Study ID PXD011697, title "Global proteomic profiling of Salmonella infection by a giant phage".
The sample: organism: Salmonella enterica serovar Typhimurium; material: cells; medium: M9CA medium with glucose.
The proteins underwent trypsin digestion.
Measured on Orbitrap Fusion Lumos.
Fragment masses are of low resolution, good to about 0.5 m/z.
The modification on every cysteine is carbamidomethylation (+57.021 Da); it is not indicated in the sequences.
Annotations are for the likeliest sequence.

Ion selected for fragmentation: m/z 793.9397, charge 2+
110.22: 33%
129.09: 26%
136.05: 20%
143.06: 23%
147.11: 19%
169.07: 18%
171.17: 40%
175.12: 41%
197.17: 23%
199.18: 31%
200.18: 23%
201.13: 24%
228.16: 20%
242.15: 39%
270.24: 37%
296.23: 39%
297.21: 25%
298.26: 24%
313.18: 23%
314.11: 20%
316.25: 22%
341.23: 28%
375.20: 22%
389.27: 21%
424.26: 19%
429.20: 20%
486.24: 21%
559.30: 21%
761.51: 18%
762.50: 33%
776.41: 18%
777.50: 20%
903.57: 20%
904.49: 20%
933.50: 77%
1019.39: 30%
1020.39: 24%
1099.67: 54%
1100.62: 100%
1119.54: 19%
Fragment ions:
m/z 175.12: y1+ +R
m/z 389.27: y3+ +LT
m/z 486.24: y4+ +P
m/z 761.51: y7+ +GAF
m/z 903.57: y9+ +AA
m/z 1099.67: y11+ +PV
m/z 171.17: b2+ +LG
m/z 242.15: b3+ +A
m/z 341.23: b4+ +V
m/z 143.06: a2+
m/z 313.18: a4+
Assignment: LGAVM[Oxidation]PVAAGAFPLTR 99%
Explained intensity: 28%; Bonds covered: 9 of 15; Order taken from the database: L1-G2, P6-V7, G10-F12, L14-T15